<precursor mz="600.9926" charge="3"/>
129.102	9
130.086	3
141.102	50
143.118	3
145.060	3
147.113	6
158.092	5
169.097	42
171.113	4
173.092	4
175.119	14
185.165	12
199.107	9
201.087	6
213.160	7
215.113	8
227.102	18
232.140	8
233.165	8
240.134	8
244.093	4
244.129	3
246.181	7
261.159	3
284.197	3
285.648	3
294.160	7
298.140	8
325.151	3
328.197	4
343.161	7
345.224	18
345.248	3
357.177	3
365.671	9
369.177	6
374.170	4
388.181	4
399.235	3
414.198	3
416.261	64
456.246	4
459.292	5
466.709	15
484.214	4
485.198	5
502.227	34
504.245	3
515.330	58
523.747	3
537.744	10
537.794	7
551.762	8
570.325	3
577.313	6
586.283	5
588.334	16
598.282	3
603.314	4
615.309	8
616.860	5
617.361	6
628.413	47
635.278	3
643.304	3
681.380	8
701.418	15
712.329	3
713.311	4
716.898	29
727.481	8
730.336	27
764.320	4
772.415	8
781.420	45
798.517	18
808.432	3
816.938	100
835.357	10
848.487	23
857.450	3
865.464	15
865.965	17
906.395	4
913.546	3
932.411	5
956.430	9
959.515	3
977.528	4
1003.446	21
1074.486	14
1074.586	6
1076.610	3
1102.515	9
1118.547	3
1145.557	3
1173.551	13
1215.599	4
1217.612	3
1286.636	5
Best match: APAEAERYDAVLVAIGR
Confidence: near certain
Not ruled out: none
Modified residues: none; Elemental formula: C79H129N23O25; Mass error: +1.6 ppm; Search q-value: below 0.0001; Taxon: Aliivibrio salmonicida; Neutral mass: 1799.956 Da; Order taken from the database: none
Fragment annotation:
| m/z | ion |
|---|---|
| 816.938 | y15++ |
| 416.261 | y4 |
| 515.330 | y5 |
| 141.102 | a2 |
| 628.413 | y6 |
| 781.420 | y14++ |
| 169.097 | b2 |
| 502.227 | b9++ |
| 716.898 | y13++ |
| 1003.446 | b9 |
| 345.224 | y3 |
| 798.517 | y8 |
| 865.965 | y16++ isotope |
| 865.464 | y16++ |
| 175.119 | y1 |
| 1074.486 | b10 |
| 1173.551 | b11 |
| 185.165 | int VL-CO |
| 537.744 | b10++ |
| 298.140 | int PAE |
| 232.140 | y2 |
| 215.113 | y2-NH3 |
| 727.481 | y7 |
| 772.415 | y14-H2O++ |
| 681.380 | y12++ |
| 240.134 | b3 |
| 213.160 | int VL |
| 577.313 | y16+++ |
| 201.087 | int AE |
| 617.361 | y11++ isotope |
| 369.177 | b4 |
| 616.860 | y11++ |
| 1286.636 | b12 |
| 158.092 | y1-NH3 |
| 328.197 | y3-NH3 |
| 171.113 | int AV |
| 173.092 | int AE-CO |
| 284.197 | int AVL |
| 1076.610 | y10 |
| 808.432 | y15-NH3++ |
| 143.118 | int AV-CO |
| 1145.557 | a11 |
| 399.235 | y4-NH3 |
| 913.546 | y9 |
Likely co-fragmented peptide: SGDKNIDPEFIENVVK [z=3] - b2 145.060, y1 147.113, y2 246.181, y3 345.248, b4 388.181, y4 459.292, y5 588.334, b6 615.309, y6 701.418, b7 730.336, y7 848.487, b9 956.430, y8 977.528, y9 1074.586

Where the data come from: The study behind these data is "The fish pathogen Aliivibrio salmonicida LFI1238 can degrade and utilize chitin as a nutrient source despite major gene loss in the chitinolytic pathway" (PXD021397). Species sampled: Aliivibrio salmonicida LFI1238. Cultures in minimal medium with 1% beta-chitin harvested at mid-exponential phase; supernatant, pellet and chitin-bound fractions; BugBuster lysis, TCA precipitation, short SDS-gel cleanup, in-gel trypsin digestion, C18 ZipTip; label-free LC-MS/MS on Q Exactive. The sample: strain: LFI1238; medium: minimal medium with 1% beta-chitin as sole carbon source; time: mid-exponential phase. The sample was digested using trypsin. Instrument: Q Exactive, HCD.